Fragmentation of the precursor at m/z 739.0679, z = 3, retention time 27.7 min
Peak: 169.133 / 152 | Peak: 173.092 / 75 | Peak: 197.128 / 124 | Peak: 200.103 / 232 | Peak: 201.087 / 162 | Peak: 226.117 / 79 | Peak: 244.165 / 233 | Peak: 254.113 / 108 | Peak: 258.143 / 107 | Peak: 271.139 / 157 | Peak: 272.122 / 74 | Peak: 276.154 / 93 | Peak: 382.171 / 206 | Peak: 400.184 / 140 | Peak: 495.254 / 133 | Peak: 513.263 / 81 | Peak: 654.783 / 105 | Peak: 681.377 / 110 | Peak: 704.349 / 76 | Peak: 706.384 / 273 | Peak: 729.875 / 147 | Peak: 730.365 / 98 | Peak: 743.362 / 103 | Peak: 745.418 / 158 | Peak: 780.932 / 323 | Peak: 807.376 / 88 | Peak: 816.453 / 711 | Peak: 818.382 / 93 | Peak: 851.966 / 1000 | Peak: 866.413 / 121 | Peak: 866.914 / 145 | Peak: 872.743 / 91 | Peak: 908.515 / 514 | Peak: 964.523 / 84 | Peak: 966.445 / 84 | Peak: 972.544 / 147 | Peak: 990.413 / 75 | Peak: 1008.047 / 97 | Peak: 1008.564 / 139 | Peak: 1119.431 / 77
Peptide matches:
* EAAQLAAAQAANNRPAPPTKPK: 0.90
Modified residues: none
Molecular formula: C95H159N31O30
Precursor mass error: -2.3 ppm
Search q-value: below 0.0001
Fragment annotation:
Peak: 169.133 / 152 ? | Peak: 173.092 / 75 a2+ | Peak: 197.128 / 124 ? | Peak: 200.103 / 232 AQ internal | Peak: 201.087 / 162 b2+ | Peak: 226.117 / 79 ? | Peak: 244.165 / 233 y2+ | Peak: 254.113 / 108 b3-H2O+ | Peak: 258.143 / 107 ? | Peak: 271.139 / 157 AAQ internal | Peak: 272.122 / 74 b3+ | Peak: 276.154 / 93 ? | Peak: 382.171 / 206 b4-H2O+ | Peak: 400.184 / 140 b4+ | Peak: 495.254 / 133 b5-H2O+ | Peak: 513.263 / 81 b5+ | Peak: 654.783 / 105 ? | Peak: 681.377 / 110 y13++ | Peak: 704.349 / 76 ? | Peak: 706.384 / 273 ? | Peak: 729.875 / 147 ? | Peak: 730.365 / 98 b15-H2O++ | Peak: 743.362 / 103 ? | Peak: 745.418 / 158 y14++ | Peak: 780.932 / 323 y15++ | Peak: 807.376 / 88 ? | Peak: 816.453 / 711 y16++ | Peak: 818.382 / 93 ? | Peak: 851.966 / 1000 y17++ | Peak: 866.413 / 121 ? | Peak: 866.914 / 145 ? | Peak: 872.743 / 91 ? | Peak: 908.515 / 514 y18++ | Peak: 964.523 / 84 ? | Peak: 966.445 / 84 ? | Peak: 972.544 / 147 y19++ | Peak: 990.413 / 75 ? | Peak: 1008.047 / 97 y20++ | Peak: 1008.564 / 139 ? | Peak: 1119.431 / 77 ?

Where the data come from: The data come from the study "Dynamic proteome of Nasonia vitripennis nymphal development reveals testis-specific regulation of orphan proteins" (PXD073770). Sample origin: Nasonia vitripennis. Digested with trypsin. The measurements were made on Q Exactive HF.